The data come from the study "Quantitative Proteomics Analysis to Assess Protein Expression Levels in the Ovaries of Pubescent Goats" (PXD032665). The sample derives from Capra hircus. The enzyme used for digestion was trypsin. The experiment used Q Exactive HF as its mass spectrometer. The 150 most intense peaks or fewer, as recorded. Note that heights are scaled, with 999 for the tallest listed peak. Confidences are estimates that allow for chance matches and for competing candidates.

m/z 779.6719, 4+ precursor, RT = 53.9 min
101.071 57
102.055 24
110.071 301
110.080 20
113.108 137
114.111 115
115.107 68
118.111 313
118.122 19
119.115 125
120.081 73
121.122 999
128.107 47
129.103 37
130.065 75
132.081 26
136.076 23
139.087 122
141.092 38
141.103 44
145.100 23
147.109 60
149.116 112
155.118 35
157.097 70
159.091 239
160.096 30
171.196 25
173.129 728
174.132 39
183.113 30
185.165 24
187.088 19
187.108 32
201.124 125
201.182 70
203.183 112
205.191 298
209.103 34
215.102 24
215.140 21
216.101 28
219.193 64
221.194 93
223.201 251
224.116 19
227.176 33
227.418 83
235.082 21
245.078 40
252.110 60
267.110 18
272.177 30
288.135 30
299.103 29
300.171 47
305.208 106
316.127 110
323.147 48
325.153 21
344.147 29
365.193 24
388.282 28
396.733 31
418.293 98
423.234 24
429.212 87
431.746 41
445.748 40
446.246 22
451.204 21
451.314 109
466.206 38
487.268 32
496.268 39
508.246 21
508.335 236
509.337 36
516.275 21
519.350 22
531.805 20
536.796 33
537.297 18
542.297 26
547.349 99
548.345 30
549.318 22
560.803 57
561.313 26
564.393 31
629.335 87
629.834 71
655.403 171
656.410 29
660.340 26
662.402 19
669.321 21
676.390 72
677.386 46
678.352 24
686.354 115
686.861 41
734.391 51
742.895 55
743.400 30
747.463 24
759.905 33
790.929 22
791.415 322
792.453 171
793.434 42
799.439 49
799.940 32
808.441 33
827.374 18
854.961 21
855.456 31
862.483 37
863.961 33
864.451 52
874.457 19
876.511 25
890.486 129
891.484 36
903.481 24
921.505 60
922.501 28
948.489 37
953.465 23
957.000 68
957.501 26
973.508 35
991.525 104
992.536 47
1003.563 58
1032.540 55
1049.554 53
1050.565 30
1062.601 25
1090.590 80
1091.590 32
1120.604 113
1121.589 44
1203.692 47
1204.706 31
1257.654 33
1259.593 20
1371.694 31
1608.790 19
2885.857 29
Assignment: TVGGK(itraq8)EDVIWELLNHAQEHFGK(itraq8)
Conf.: secure, 99%
Share of listed intensity explained: 66%; Backbone bonds with an ion: 18 of 21; Precursor neutral mass: 3114.658 Da; Order not fixed by the main ion series: T1-V2, G3-K5
Annotation: 121.12: tag reporter | 173.13: a2 | 118.11: tag reporter | 110.07: imm. H | 159.09: imm. W | 508.34: y2 | 792.45: y4 | 655.40: y3 | 113.11: tag reporter | 201.12: b2 | 119.12: tag reporter | 686.35: y9++ | 114.11: tag reporter | 1120.60: y7 | 316.13: int(WE) | 451.31: y1 | 991.53: b7 | 547.35: int(GGK(itraq8)) | 429.21: int(IWE) | 629.34: y8++ | 1090.59: b8 | 676.39: int(GGK(itraq8)E) | 629.83: y8++ 13C | 157.10: int(VG) | 957.00: y13++ | 115.11: tag reporter | 252.11: int(NH) | 921.51: y5 | 101.07: imm. Q | 560.80: y7++ | 1032.54: y6-NH3 | 742.90: y10++ | 1049.55: y6 | 734.39: y10-NH3++ | 799.44: y11++ | 323.15: int(NHA) | 992.54: b7 13C | 1203.69: b9 | 300.17: int(IW) | 686.86: y9++ 13C | 245.08: int(ED) | 174.13: a2 13C | 496.27: b7++ | 466.21: int(HAQE) | 129.10: int(VG-CO) | 948.49: y13-NH3++ | 509.34: y2 13C | 973.51: b7-H2O | 209.10: int(HA) | 536.80: b8-H2O++ | 227.18: int(LL) | 759.91: b11++ | 863.96: y12++ | 1257.65: y8 | 187.11: int(DV-CO) | 1091.59: b8 13C | 487.27: b7-H2O++ | 799.94: y11++ 13C | 396.73: y4++ | 855.46: y12-NH3++ | 1371.69: y9 | 183.11: b2-H2O | 1050.57: y6 13C | 743.40: y10++ 13C | 160.10: imm. W 13C | 288.14: int(WE-CO) | 656.41: y3 13C | 922.50: y5 13C | 957.50: y13++ 13C | 542.30: int(IWEL) | 876.51: b6 | 1062.60: a8 | 102.06: imm. E | 747.46: b5 | 903.48: y5-H2O | 365.19: int(LNH) | 215.10: int(DV) | 790.93: y11-NH3++ | 516.28: y6-H2O++ | 854.96: y12-H2O++ | 451.20: int(NHAQ) | 118.12: tag reporter | 537.30: b8-H2O++ 13C | 267.11: int(EH)